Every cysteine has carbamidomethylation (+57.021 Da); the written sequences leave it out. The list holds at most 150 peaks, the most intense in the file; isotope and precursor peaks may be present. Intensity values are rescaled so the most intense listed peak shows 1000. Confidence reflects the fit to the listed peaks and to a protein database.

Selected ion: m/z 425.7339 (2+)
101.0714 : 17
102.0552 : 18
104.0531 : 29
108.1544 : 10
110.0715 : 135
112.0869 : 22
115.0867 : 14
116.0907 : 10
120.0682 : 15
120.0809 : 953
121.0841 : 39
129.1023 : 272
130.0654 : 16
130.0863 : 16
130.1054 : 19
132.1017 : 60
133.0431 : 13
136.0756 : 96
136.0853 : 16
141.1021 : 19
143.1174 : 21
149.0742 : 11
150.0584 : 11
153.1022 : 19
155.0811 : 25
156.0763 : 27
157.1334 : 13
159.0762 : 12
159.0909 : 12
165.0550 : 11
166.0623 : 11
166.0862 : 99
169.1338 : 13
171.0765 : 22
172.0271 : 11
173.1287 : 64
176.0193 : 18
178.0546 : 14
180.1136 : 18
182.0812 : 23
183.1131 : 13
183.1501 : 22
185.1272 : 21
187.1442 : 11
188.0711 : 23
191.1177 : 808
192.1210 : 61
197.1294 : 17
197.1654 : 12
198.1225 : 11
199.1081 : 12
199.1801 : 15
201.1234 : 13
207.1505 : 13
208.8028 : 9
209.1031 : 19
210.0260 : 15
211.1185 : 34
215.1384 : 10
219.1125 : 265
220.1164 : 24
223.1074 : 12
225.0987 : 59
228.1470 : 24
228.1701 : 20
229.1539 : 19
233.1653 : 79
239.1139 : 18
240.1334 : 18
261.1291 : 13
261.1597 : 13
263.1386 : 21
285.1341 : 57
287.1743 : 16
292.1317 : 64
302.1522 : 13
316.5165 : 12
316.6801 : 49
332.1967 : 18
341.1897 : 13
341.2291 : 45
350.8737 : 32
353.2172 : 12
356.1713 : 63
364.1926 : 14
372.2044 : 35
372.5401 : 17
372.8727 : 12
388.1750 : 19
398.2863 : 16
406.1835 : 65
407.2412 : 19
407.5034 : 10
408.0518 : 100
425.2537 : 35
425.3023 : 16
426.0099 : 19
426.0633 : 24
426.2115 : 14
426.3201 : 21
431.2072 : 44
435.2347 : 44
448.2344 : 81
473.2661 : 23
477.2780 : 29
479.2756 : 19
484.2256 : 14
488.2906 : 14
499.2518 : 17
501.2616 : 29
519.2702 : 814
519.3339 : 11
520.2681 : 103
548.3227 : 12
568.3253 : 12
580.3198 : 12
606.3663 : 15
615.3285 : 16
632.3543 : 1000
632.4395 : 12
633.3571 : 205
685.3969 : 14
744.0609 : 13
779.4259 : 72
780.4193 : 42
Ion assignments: y5 = 632.35 | Imm-F = 120.08 | y4 = 519.27 | a2 = 191.12 | b2 = 219.11 | y5 iso1 = 633.36 | y3 = 448.23 | FI-CO internal = 233.17 | y6 = 779.43 | y2 = 292.13 | a2 iso1 = 192.12 | y1 = 132.10 | y5^2+ = 316.68 | IAR internal = 341.23 | y3-NH3 = 431.21 | Imm-F iso1 = 121.08 | y4-H2O = 501.26 | b2 iso1 = 220.12 | AR internal = 228.15 | Imm-R-NH3 = 112.09 | IA internal = 185.13 | ARC internal = 388.18 | b3 = 332.20 | y5-NH3 = 615.33 | FI internal = 261.16 | IA-CO internal = 157.13 | Imm-C(cam) = 133.04
Possible identities:
  AFIARCL (confidence 50%)
  AFLARCL (confidence 50%)

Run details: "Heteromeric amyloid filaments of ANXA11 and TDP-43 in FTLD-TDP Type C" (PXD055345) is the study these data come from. Species of origin: Homo sapiens. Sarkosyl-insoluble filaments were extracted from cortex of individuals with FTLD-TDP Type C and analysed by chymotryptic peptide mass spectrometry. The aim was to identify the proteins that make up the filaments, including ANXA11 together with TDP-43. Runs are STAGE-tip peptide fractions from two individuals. Proteins were cut into peptides with chymotrypsin. Measured on Q Exactive Plus (HCD).